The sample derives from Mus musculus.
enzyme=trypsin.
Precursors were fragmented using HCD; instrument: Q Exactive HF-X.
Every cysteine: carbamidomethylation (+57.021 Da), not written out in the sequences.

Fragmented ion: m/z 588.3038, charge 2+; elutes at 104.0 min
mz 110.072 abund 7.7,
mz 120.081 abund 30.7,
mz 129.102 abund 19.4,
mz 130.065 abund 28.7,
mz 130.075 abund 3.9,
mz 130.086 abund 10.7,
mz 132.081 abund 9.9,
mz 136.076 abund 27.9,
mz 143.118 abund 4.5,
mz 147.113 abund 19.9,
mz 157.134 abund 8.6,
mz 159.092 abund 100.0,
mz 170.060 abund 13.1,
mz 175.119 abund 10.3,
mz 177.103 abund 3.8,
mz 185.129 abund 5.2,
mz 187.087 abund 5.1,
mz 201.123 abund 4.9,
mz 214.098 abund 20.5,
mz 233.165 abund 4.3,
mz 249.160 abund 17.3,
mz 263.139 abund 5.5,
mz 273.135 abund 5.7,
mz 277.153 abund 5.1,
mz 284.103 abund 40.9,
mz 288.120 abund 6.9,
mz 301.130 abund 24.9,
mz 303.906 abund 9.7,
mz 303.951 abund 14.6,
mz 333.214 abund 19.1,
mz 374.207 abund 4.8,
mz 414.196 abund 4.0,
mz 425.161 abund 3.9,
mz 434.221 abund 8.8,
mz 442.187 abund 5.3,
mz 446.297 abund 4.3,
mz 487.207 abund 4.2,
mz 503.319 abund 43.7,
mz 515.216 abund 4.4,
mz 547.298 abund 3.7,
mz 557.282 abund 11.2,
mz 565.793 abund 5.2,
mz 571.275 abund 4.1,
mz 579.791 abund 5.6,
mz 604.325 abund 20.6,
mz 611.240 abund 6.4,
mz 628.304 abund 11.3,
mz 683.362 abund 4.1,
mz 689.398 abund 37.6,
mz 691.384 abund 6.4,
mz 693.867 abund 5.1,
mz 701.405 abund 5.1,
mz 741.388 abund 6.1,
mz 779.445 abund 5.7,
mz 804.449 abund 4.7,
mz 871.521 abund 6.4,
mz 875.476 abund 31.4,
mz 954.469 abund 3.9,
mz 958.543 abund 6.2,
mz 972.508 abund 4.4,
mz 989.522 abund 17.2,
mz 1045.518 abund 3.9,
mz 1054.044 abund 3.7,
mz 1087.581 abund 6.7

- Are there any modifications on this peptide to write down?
  No, there is none to report.

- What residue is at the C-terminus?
  Lysine, symbol K.

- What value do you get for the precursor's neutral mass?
  1174.593 Da, the result of (m/z minus 1.00728) times 2.

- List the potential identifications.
  WNWWGLSVK
ID confidence: very high, 99%
Other candidates: nothing close

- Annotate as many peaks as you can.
  - y1-H2O, 129.102
- y1-NH3, 130.086
- y1, 147.113
- imm. W, 159.092
- int(LS), 201.123
- a2, 273.135
- b2-NH3, 284.103
- b2, 301.130
- y3, 333.214
- y4, 446.297
- b3, 487.207
- y5, 503.319
- precursor-NH3++, 579.791
- y6, 689.398
- y7, 875.476
- y8, 989.522

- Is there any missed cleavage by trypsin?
  No missed cleavages.

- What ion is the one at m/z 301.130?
  m/z 301.130 is identified as b2, representing the first 2 residues (WN), charge 1+.